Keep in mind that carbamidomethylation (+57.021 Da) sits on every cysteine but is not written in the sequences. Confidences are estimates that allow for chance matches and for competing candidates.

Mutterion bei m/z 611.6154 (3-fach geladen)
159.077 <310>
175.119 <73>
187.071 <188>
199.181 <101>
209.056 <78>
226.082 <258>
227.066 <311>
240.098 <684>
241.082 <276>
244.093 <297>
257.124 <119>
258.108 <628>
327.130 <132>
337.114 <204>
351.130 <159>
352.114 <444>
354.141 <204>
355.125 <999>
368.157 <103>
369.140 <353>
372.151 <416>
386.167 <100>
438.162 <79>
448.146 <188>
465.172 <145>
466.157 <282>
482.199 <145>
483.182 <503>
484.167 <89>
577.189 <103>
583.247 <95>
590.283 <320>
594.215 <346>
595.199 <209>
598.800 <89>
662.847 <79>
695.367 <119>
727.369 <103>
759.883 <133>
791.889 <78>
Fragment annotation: 159.08 a2 | 175.12 y1 | 187.07 b2 | 590.28 precursor-CH4SO³⁺
Putative peptide: DAEEKYREMM[Oxidation]IVM[Oxidation]R
Estimated probability: 25%
Not ruled out: DAEEKYREM[Oxidation]M[Oxidation]IVMR, 20%; DAEEKYREM[Oxidation]MIVM[Oxidation]R, 15%
The peaks do not settle the modification site.

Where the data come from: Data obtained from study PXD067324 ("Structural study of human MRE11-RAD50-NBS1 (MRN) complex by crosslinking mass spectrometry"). The sample was taken from Homo sapiens. Sample details: material: purified recombinant MRN complex with ATM and DNA; strain: Expi293F (expression host); treatment: BS3 crosslinking with 80 bp dsDNA, ATP and ATM; extract: in-gel trypsin digest. The peptides come from proteins digested with trypsin. The data come from Orbitrap Exploris 480. The software merged each recognised isotope cluster into one peak at charge 1.